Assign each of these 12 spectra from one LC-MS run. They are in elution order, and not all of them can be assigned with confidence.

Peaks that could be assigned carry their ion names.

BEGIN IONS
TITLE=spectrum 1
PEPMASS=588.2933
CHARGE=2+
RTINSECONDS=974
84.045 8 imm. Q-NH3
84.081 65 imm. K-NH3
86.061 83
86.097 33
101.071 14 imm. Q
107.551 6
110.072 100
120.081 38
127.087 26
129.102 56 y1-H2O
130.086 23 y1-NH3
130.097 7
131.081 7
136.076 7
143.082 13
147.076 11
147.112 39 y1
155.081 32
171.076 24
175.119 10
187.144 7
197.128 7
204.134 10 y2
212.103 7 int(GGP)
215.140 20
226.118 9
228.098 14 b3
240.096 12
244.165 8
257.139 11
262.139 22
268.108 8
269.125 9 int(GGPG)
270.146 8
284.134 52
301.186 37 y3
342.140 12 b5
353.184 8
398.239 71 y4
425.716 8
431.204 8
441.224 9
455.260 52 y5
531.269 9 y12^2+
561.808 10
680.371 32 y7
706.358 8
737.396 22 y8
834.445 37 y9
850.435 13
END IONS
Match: GGP[Oxidation]GGPGPQGPPGK
Conf.: 60%
Other candidates: GGPGGP[Oxidation]GPQGPPGK [10%]
The peaks do not settle the modification site.

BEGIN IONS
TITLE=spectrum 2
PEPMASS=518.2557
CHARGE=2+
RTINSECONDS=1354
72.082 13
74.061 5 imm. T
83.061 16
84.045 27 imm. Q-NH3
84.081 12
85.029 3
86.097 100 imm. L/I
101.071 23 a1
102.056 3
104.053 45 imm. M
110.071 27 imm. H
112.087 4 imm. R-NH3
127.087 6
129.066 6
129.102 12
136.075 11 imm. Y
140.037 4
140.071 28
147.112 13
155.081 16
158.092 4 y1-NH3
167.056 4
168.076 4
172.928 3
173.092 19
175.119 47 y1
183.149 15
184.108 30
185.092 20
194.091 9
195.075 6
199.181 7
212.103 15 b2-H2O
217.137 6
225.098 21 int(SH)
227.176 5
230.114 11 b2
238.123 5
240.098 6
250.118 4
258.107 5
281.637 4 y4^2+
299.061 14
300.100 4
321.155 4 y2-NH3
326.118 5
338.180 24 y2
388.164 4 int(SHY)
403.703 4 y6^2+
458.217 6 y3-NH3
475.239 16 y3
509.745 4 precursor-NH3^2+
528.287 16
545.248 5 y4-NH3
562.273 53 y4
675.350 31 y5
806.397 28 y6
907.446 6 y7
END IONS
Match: QTMLSHYR
Conf.: 99%
Elemental formula: C44H70N14O13S; Theoretical neutral mass: 1034.4967 Da; Intensity explained: 62%; Protein: Tripartite motif-containing protein 29 (TRIM29, Q14134)

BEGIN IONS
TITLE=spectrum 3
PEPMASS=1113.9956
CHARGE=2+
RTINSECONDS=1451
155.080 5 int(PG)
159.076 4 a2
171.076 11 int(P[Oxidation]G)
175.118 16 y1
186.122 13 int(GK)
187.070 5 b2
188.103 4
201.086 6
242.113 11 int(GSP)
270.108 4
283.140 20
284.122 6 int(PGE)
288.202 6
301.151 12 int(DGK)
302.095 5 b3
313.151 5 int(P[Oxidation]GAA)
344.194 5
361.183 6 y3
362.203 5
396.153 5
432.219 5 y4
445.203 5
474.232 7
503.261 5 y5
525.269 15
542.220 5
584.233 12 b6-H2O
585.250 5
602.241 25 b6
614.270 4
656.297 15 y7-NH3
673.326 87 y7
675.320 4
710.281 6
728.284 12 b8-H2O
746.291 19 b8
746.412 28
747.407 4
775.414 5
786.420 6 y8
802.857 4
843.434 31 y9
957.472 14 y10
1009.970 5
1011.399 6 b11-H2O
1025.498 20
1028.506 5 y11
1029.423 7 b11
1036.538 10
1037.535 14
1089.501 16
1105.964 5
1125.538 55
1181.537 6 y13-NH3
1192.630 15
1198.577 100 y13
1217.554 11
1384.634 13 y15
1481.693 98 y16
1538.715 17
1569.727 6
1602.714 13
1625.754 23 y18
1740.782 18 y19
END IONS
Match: GEDGKDGSPGEP[Oxidation]GANGLP[Oxidation]GAAGER
Conf.: 75%

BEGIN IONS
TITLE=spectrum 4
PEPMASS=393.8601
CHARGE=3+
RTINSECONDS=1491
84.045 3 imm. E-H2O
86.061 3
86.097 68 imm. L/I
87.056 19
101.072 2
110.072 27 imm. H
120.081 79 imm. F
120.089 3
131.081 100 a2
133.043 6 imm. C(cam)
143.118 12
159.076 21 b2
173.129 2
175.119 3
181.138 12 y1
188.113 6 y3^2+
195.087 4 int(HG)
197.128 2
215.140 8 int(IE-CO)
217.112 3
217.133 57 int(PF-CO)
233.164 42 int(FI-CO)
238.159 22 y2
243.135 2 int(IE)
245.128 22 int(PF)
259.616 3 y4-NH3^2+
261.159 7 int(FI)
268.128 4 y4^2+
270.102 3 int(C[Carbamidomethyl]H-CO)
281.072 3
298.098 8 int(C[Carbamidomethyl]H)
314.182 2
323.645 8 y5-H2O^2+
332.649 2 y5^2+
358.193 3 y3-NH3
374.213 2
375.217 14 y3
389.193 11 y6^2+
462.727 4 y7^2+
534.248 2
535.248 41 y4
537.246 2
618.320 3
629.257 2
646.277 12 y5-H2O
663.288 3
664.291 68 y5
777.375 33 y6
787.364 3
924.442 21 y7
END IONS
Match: SAPFIEC[Carbamidomethyl]HGR[Label:13C(6)]
Conf.: 99%
Elemental formula: C44[13C]6H76N16O15S; Theoretical neutral mass: 1178.5598 Da; Intensity explained: 91%

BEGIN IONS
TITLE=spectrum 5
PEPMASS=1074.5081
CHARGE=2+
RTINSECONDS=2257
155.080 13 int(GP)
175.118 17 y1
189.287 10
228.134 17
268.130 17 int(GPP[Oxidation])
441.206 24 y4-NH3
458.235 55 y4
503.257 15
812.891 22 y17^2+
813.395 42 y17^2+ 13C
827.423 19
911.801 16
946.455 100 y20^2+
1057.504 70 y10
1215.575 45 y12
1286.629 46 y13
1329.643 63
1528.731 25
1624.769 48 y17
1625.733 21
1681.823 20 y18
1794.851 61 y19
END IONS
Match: GAAGPP[Oxidation]GPP[Oxidation]GAAGTP[Oxidation]GLQGMPGER
Conf.: 30%
Other candidates: GAAGPP[Oxidation]GPP[Oxidation]GAAGTPGLQGM[Oxidation]PGER [5%]
The peaks do not settle the modification site.

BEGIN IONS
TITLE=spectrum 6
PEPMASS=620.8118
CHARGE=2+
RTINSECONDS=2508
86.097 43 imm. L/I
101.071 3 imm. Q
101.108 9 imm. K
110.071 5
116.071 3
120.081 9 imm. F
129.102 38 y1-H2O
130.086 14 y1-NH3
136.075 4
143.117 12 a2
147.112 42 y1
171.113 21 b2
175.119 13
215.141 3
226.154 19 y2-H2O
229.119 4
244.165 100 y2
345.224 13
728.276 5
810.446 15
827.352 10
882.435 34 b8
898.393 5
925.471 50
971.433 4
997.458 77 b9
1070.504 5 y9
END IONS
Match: VAVIQFSDDPK plus a sodium ion in place of a proton (+21.982 Da), site not determined
Conf.: 90%
Protein: Collagen alpha-3(VI) chain (COL6A3, P12111)

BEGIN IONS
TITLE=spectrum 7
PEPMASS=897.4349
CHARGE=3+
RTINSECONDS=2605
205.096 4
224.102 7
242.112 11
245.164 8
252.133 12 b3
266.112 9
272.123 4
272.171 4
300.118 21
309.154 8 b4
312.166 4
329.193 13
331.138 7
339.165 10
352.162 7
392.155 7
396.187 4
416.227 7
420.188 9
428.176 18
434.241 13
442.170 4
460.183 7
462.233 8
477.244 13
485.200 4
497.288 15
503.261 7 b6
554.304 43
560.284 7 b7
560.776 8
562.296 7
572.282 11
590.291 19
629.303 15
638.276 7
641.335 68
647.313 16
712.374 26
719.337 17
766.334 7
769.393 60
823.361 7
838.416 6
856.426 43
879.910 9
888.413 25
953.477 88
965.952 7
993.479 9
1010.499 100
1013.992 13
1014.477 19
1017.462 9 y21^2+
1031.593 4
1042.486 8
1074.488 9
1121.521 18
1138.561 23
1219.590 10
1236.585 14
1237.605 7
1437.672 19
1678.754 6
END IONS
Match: GPPGPPGPP[Oxidation]GPPGLGGNFAAQMAGGFDEK
Conf.: 10%
Other candidates: GPPGPPGPPGPP[Oxidation]GLGGNFAAQMAGGFDEK [10%]; GPPGPPGPPGPPGLGGNFAAQM[Oxidation]AGGFDEK [5%]
The peaks do not settle the modification site.

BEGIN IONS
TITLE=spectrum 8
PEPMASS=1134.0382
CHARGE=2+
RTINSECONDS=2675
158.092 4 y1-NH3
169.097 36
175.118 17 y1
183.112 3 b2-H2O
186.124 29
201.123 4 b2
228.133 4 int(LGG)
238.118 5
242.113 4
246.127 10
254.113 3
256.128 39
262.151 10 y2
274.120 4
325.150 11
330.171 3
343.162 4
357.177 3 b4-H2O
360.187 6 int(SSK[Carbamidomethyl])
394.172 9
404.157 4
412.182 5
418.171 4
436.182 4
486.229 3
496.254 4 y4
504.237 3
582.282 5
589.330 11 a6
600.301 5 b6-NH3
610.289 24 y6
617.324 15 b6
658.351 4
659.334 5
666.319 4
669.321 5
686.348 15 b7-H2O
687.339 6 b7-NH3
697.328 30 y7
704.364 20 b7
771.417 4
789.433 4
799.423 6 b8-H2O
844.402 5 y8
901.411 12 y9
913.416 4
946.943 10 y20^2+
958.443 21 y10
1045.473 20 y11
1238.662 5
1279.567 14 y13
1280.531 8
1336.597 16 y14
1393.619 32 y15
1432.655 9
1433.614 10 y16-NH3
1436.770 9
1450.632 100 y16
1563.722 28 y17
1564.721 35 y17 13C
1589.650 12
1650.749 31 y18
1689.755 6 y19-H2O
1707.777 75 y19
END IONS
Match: ISSSK[Carbamidomethyl]GSLGGGFSSGGFSGGSFSR
Conf.: 90%
Elemental formula: C96H147N29O35; Theoretical neutral mass: 2266.0614 Da; Intensity explained: 70%; Protein: Keratin, type I cytoskeletal 10 (KRT10, P13645)

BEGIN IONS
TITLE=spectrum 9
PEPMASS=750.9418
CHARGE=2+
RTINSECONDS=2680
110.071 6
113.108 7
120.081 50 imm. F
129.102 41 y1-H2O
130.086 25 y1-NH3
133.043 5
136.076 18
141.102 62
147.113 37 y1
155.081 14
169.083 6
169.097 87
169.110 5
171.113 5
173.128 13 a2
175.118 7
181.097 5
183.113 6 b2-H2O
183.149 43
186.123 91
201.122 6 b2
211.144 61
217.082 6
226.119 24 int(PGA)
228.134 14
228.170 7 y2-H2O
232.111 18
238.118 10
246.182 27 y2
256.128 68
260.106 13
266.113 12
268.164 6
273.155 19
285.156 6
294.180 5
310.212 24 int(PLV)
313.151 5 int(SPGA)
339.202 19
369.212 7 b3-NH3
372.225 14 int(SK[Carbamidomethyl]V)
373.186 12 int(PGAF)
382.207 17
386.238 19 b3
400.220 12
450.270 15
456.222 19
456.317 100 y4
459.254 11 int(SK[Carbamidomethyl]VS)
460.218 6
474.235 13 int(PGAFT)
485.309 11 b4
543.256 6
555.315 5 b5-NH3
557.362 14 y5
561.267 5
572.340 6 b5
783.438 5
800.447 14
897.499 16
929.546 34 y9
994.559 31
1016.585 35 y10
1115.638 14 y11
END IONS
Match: ISK[Carbamidomethyl]VSPGAFTPLVK
Conf.: 75%

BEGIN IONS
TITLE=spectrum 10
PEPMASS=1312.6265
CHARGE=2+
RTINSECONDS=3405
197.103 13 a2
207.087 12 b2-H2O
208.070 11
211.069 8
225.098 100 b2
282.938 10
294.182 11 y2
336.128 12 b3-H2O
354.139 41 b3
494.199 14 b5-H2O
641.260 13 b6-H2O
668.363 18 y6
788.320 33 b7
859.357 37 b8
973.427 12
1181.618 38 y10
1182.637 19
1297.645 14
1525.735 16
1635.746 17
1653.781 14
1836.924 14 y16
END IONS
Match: SHEGTFEAIQLDDERIDSLSSFK
Conf.: 90%
Elemental formula: C113H174N30O42; Theoretical neutral mass: 2623.2402 Da; Intensity explained: 75%; Protein: Collagen alpha-2(VI) chain (COL6A2, P12110)

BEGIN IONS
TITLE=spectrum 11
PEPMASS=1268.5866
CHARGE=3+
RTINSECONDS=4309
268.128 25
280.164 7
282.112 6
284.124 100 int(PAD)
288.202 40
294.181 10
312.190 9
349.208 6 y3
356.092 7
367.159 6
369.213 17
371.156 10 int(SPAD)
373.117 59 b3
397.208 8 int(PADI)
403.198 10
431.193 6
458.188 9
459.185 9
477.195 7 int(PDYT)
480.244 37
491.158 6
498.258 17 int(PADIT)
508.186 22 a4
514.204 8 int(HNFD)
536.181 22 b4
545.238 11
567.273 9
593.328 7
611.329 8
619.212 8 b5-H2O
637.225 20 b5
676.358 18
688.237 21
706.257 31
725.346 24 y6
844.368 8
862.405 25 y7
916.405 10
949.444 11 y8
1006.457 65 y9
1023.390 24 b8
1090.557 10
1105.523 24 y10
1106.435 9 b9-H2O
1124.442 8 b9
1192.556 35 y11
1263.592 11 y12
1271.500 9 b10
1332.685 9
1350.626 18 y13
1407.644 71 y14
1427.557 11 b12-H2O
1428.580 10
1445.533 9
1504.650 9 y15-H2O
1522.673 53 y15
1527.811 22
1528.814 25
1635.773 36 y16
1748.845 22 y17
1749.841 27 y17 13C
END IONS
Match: C[Carbamidomethyl]PDYTC[Carbamidomethyl]P[Oxidation]ITFSSPADITILLDGSASVGSHNFDTTK
Conf.: 75%

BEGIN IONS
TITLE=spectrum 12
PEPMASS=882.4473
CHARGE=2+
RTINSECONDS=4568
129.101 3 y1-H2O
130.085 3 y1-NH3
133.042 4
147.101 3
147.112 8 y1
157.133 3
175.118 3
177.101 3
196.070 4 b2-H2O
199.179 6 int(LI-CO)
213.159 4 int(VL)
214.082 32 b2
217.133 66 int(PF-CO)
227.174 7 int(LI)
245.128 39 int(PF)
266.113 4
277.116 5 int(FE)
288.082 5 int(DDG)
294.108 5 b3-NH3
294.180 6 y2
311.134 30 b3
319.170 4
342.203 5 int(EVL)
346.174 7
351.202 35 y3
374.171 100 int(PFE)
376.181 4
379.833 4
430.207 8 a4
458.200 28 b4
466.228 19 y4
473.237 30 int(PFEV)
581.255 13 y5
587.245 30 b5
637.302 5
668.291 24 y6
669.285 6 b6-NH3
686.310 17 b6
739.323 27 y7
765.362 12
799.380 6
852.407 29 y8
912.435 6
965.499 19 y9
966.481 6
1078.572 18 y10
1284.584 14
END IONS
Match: [Formyl]-GQPFEVLIIASDDGFK
Conf.: 90%
Elemental formula: C81H122N18O26; Theoretical neutral mass: 1762.8778 Da; Intensity explained: 88%; Protein: Galectin-7 (LGALS7, P47929)

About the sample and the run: The sample is from Homo sapiens. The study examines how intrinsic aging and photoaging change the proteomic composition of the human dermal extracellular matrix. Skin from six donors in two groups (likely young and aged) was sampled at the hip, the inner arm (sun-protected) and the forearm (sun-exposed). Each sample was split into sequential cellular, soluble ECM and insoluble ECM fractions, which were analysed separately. Cryo-milled skin was extracted step-wise into a cellular fraction (NaCl/CHAPS), a soluble ECM fraction (chaotrope) and an insoluble ECM fraction (CNBr digest). Each fraction was digested by FASP with trypsin and analysed by nanoLC C18 120-min gradient on an LTQ Orbitrap Velos with top-20 CID. Digest: trypsin. The instrument used was LTQ Orbitrap Velos.